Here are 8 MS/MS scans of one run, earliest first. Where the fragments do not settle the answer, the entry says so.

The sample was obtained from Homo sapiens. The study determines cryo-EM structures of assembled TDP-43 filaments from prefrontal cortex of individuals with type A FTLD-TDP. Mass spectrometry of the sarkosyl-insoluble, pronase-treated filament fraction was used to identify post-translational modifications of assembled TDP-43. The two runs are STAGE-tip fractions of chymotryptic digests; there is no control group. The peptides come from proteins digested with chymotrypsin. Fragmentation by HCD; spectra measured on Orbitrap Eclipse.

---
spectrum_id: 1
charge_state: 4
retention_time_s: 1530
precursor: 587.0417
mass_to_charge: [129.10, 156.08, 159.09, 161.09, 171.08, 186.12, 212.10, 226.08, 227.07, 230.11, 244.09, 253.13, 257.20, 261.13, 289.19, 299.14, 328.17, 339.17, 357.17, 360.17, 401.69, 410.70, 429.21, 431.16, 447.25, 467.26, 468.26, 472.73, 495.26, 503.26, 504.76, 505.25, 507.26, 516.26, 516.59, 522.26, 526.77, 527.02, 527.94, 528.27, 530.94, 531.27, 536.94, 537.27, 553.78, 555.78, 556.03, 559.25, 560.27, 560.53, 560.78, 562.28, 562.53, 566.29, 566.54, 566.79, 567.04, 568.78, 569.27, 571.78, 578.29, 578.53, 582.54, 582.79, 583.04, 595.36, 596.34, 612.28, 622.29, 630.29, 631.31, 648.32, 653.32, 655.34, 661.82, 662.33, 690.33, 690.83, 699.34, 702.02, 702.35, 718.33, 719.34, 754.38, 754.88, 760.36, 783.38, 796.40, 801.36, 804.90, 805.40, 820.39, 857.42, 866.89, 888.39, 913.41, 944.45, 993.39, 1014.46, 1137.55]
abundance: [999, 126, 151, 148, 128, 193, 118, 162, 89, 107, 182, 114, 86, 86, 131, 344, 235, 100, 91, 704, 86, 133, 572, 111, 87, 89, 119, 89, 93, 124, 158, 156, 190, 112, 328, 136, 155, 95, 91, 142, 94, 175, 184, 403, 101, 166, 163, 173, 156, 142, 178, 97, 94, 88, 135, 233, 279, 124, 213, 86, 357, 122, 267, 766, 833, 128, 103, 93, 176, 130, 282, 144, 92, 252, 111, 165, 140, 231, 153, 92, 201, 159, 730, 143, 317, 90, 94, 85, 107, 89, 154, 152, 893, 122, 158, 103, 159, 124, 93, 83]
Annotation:
161.09	y2 +AA
289.19	y3 +K
507.26	y5 +AM(+15.99)
622.29	y6 +D
719.34	y7 +P
360.17	y7(2+)
820.39	y8 +T
410.70	y8(2+)
503.26	y10(2+) +GK
718.33	y13(2+) +DEW
866.89	y16(2+) +PAE
244.09	b2 +QD
357.17	b3 +I
699.34	b12(2+)
655.34	y7-CH4SO
328.17	y7-CH4SO(2+)
401.69	y8-H2O(2+)
226.08	b2-H2O
227.07	b2-NH3
339.17	b3-H2O
467.26	b4-H2O
595.36	b5-H2O
596.34	b5-NH3
504.76	b9-NH3(2+)
1137.55	b10-NH3
568.78	b10-H2O(2+)
569.27	b10-NH3(2+)
661.82	b11-H2O(2+)
690.33	b12-H2O(2+)
754.38	b13-H2O(2+)
754.88	b13-NH3(2+)
804.90	b14-H2O(2+)
805.40	b14-NH3(2+)
582.54	precursor-H2O(4+)
582.79	precursor-NH3(4+)
431.16	int DEW
559.25	int PDAM(+15.99)K
630.29	int PDAM(+15.99)KA
159.09	immonium W
583.04	precursor-NH3(4+) isotope
662.33	b11-H2O(2+) isotope
690.83	b12-H2O(2+) isotope
Sequences that fit: {"QDIKKPAEDEWGKTPDAM(+15.99)KAA": "99%"}
Modified residues: oxidation on M18 | Calculated monoisotopic mass: 2344.1369 Da | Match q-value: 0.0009 | Protein match: Ferritin light chain (FTL, P02792) | Residues the ladder does not order: Q1-D2, P6-E8, D9-W11, A17-M18

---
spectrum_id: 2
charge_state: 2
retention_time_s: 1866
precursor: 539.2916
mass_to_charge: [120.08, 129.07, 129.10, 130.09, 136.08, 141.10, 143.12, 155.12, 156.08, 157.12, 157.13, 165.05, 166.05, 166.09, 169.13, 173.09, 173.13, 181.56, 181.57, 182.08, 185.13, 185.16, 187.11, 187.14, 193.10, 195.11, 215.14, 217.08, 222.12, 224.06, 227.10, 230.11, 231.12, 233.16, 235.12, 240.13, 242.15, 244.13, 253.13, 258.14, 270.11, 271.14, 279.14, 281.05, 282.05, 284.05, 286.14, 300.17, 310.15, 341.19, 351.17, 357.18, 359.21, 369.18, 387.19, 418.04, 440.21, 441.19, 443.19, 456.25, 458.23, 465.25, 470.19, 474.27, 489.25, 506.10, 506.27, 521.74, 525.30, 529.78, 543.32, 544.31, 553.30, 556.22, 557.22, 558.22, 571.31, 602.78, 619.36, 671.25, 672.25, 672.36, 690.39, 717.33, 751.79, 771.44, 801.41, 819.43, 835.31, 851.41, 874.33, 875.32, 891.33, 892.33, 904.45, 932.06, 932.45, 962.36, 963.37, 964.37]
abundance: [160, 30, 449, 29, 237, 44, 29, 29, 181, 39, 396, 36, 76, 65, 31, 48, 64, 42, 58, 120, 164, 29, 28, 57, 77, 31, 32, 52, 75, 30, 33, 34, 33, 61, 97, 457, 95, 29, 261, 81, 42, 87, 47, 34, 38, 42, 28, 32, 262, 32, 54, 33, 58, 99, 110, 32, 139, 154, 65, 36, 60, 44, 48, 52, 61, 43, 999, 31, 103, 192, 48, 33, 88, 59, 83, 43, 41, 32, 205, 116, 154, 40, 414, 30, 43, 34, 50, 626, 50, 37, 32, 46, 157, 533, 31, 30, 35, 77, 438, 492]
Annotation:
166.09	y1 +F
506.27	y4 +PSR
619.36	y5 +I
690.39	y6 +A
819.43	y7 +E
474.27	y8(2+) +K
258.14	b2 +EK
387.19	b3 +E
458.23	b4 +A
571.31	b5 +I
456.25	b8(2+) +PSR
489.25	y4-NH3
240.13	b2-H2O
369.18	b3-H2O
440.21	b4-H2O
441.19	b4-NH3
553.30	b5-H2O
120.08	immonium F
Sequences that fit: {"EKEAIPSRF via the M+1 peak": "99%"}
Modified residues: none | Calculated monoisotopic mass: 1075.5662 Da | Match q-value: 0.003 | Protein match: Glycerophosphocholine cholinephosphodiesterase ENPP6 (ENPP6, Q6UWR7) | Residues the ladder does not order: P6-R8

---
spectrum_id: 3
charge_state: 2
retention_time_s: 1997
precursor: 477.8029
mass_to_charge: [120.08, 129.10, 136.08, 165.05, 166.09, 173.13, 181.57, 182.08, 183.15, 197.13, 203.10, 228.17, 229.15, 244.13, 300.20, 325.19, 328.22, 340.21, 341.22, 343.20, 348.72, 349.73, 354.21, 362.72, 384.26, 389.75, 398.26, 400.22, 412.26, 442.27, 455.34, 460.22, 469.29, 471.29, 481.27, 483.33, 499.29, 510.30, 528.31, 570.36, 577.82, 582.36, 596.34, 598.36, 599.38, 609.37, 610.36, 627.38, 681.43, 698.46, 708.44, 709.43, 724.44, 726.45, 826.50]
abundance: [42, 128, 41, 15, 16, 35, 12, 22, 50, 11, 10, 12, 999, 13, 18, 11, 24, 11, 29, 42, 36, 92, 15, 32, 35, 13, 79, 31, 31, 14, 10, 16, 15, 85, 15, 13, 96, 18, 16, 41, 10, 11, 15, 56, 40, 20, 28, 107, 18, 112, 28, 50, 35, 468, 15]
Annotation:
229.15	y2 +PL
328.22	y3 +V
826.50	y8
228.17	b2 +KV
343.20	b3 +D
471.29	b4 +K
528.31	b5 +G
627.38	b6 +V
726.45	b7 +V
412.26	b8(2+) +P
325.19	b3-H2O
510.30	b5-H2O
609.37	b6-H2O
610.36	b6-NH3
708.44	b7-H2O
709.43	b7-NH3
698.46	a7
469.29	precursor-NH3(2+)
197.13	int VP
244.13	int DK
384.26	int KGVV
400.22	int VDKG
Sequences that fit: {"KVDKGVVPL": "99%"}
Modified residues: none | Calculated monoisotopic mass: 953.5910 Da | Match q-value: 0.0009 | Residues the ladder does not order: none

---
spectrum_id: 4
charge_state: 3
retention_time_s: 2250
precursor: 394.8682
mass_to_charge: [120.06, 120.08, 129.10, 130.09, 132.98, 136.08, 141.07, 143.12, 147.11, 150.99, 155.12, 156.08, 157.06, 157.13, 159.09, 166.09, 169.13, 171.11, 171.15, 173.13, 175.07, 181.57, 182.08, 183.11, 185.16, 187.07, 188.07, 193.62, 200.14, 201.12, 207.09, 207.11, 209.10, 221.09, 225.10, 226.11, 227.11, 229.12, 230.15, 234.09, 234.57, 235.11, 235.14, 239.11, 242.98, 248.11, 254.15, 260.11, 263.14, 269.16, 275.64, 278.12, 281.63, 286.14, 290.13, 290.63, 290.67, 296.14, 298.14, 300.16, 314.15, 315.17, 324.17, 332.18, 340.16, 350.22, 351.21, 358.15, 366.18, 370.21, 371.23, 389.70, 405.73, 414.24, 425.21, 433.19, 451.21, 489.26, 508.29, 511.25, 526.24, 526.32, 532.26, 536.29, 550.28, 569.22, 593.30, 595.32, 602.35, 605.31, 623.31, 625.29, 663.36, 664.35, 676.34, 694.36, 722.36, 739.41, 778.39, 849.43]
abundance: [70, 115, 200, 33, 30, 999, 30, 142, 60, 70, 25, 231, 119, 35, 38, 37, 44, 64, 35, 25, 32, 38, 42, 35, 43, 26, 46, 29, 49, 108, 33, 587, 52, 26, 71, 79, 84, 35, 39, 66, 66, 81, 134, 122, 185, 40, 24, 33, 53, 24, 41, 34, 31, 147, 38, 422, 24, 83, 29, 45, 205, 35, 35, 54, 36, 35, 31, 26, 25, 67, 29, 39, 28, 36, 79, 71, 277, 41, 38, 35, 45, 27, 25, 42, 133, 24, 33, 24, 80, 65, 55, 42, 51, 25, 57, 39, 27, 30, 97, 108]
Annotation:
156.08	y1 +H
227.11	y2 +A
314.15	y3 +S
451.21	y4 +H
226.11	y4(2+)
550.28	y5 +V
275.64	y5(2+)
663.36	y6 +L
332.18	y6(2+)
778.39	y7 +D
389.70	y7(2+)
849.43	y8 +A
425.21	y8(2+)
235.11	b2 +AY
209.10	y2-H2O
296.14	y3-H2O
433.19	y4-H2O
207.11	a2
143.12	int VA-CO
171.11	int VA
187.07	int AD
201.12	int DL-CO
207.09	int HS-H2O
225.10	int HS
229.12	int DL
235.14	int YV-CO
263.14	int YV
286.14	int VAD
300.16	int ADL
324.17	int VHS
350.22	int LVH
136.08	immonium Y
Sequences that fit: {"AYVADLVHSAH": "99%"}
Modified residues: none | Calculated monoisotopic mass: 1181.5829 Da | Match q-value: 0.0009 | Protein match: Myeloid-associated differentiation marker (MYADM, Q96S97) | Residues the ladder does not order: A1-Y2

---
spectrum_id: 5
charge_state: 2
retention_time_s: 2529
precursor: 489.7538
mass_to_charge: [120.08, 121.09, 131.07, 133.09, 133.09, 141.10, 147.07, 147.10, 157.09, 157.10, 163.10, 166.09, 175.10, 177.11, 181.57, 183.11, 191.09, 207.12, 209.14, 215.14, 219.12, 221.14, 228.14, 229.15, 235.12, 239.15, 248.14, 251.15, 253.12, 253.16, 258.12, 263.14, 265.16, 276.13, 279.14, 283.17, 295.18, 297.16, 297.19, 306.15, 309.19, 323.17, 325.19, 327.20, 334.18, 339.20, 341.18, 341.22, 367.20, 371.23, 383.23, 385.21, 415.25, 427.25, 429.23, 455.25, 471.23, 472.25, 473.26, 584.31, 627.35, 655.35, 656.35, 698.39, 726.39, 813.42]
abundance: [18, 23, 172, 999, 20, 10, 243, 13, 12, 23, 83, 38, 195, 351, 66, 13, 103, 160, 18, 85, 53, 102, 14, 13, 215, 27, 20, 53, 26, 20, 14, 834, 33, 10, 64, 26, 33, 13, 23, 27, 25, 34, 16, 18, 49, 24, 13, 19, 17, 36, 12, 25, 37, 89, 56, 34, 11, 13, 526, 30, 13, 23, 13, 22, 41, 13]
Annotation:
166.09	y1 +F
253.12	y2 +S
471.23	b4
584.31	b5 +L
655.35	b6 +A
726.39	b7 +A
813.42	b8 +S
306.15	y3-H2O
627.35	a6
120.08	immonium F
Sequences that fit: {"REANLAASF": "60%"}

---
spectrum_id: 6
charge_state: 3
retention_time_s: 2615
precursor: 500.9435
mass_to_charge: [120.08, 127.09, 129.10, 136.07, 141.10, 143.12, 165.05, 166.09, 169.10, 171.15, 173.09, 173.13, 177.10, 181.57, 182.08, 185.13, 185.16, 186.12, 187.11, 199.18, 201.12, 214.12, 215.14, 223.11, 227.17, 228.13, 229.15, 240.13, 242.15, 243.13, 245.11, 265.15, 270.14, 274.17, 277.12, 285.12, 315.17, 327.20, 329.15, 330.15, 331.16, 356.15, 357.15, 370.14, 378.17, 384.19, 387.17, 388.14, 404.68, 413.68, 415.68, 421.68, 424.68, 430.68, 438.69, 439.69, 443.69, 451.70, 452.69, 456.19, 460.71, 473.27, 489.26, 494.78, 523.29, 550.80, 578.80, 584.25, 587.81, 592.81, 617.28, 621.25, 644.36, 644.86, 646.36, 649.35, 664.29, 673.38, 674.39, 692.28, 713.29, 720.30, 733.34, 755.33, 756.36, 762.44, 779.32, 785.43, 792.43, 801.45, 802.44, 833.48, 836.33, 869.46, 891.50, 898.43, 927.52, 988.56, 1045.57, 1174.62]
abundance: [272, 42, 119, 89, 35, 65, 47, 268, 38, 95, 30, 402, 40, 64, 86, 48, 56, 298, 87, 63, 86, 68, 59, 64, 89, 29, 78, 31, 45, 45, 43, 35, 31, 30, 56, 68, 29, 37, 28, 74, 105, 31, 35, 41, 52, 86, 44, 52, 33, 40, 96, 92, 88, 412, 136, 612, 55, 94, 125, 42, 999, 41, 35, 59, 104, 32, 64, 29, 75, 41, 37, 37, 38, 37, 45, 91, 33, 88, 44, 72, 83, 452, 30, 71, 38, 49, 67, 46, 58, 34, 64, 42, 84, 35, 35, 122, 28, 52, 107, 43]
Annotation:
489.26	y5
792.43	y7 +FR
891.50	y8 +V
988.56	y9 +P
494.78	y9(2+)
1045.57	y10 +G
523.29	y10(2+)
1174.62	y11 +E
587.81	y11(2+)
644.36	y12(2+) +I
214.12	b2 +NV
327.20	b3 +I
578.80	y11-H2O(2+)
186.12	a2
120.08	immonium F
Sequences that fit: {"NVIEGPVFRPGSKT": "90%"}
Modified residues: none | Calculated monoisotopic mass: 1499.8096 Da | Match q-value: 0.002 | Protein match: Desmoglein-1 (DSG1, Q02413) | Residues the ladder does not order: N1-V2, F8-R9, P10-T14

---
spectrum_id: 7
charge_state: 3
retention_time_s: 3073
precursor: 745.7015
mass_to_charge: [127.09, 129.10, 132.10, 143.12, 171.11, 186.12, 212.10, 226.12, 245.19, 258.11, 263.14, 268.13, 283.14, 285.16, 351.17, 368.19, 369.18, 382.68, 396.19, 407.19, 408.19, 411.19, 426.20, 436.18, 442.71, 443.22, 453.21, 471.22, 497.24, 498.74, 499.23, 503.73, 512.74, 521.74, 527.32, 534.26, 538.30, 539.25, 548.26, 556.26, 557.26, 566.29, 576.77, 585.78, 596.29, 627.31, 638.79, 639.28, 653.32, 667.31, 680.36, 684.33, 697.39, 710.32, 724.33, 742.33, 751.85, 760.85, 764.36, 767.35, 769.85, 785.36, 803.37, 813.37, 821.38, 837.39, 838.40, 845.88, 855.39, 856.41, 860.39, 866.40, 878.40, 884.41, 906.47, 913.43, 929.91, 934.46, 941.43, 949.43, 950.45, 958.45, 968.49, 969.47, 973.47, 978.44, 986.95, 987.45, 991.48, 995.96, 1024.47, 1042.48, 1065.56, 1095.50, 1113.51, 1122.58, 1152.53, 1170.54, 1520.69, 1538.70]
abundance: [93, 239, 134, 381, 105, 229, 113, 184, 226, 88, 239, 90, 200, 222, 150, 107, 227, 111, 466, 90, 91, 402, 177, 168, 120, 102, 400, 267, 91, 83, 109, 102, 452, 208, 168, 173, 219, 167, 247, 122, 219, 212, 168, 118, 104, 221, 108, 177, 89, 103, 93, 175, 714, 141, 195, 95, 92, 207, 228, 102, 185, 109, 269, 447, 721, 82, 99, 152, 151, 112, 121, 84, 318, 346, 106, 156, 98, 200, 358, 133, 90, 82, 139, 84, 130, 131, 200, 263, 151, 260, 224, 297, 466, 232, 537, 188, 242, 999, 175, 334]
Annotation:
132.10	y1 +L
245.19	y2 +L
527.32	y5 +PQG
697.39	y7 +P(+15.99)G
1065.56	y11
1122.58	y12 +G
258.11	b3 +AGE
443.22	b5 +KG
627.31	b7 +PS
684.33	b8 +G
813.37	b9 +E
407.19	b9(2+)
884.41	b10 +A
442.71	b10(2+)
941.43	b11 +G
471.22	b11(2+)
1042.48	b12 +T
521.74	b12(2+)
1113.51	b13 +A
557.26	b13(2+)
1170.54	b14 +G
585.78	b14(2+)
1538.70	b18
769.85	b18(2+)
995.96	b23(2+)
680.36	y7-NH3
368.19	b4-H2O
369.18	b4-NH3
426.20	b5-NH3
667.31	b8-NH3
866.40	b10-H2O
1024.47	b12-H2O
512.74	b12-H2O(2+)
1095.50	b13-H2O
548.26	b13-H2O(2+)
1152.53	b14-H2O
576.77	b14-H2O(2+)
710.32	b17-H2O(2+)
1520.69	b18-H2O
760.85	b18-H2O(2+)
845.88	b20-H2O(2+)
958.45	b22-H2O(2+)
986.95	b23-H2O(2+)
987.45	b23-NH3(2+)
856.41	a10
913.43	a11
143.12	int GL-CO
171.11	int GL
186.12	int KG
226.12	int PQ
268.13	int GPP(+15.99)
283.14	int GPQ
396.19	int P(+15.99)GPQ
453.21	int P(+15.99)GPQG
539.25	int PP(+15.99)GTP(+15.99)G
566.29	int P(+15.99)GPQGL
Sequences that fit: {"AGEKGPSGEAGTAGPP(+15.99)GTP(+15.99)GPQGLL": "70%"}

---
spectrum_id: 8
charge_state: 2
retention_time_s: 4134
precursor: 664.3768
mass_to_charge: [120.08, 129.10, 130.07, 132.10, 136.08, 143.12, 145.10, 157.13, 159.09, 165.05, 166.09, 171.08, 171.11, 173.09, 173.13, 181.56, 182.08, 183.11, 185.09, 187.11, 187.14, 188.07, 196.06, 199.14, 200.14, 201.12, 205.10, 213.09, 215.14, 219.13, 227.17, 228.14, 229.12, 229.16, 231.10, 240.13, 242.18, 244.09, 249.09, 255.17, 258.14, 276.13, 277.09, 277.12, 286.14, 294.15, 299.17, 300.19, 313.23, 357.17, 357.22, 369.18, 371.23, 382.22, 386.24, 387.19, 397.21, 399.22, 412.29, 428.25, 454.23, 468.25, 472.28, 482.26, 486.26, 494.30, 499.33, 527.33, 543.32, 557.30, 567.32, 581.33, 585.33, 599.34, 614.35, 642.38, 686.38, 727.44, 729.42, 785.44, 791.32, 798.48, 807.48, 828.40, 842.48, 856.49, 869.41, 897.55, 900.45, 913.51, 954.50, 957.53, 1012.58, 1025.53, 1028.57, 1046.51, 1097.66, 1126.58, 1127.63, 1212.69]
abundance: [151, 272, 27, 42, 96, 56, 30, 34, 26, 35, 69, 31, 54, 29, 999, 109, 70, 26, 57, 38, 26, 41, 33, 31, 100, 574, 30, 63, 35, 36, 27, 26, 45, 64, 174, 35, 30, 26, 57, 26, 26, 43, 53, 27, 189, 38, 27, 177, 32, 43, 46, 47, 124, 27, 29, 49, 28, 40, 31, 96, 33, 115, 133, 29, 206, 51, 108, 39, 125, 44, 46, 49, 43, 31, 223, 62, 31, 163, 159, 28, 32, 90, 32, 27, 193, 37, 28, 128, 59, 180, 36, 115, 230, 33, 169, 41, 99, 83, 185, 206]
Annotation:
231.10	y2 +DP
472.28	y4 +KI
543.32	y5 +A
642.38	y6 +V
729.42	y7 +S
957.53	y9 +DI
1028.57	y10 +A
1127.63	y11 +V
201.12	b2 +TV
300.19	b3 +V
371.23	b4 +A
486.26	b5 +D
599.34	b6 +I
686.38	b7 +S
785.44	b8 +V
856.49	b9 +A
1097.66	b11 +KI
1212.69	b12 +D
213.09	y2-H2O
183.11	b2-H2O
468.25	b5-H2O
581.33	b6-H2O
173.13	a2
143.12	int VA-CO
171.11	int VA
187.11	int SV
199.14	int VV
200.14	int AK
229.12	int DI
286.14	int VAD
313.23	int AKI
357.22	int KID
386.24	int SVAK
387.19	int ADIS
399.22	int VADI
412.29	int VAKI
428.25	int AKID
Sequences that fit: {"TVVADISVAKIDP": "99%"}
Modified residues: none | Calculated monoisotopic mass: 1326.7395 Da | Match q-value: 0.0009 | Protein match: Alcohol dehydrogenase class-3 (ADH5, P11766) | Residues the ladder does not order: T1-V2, K10-I11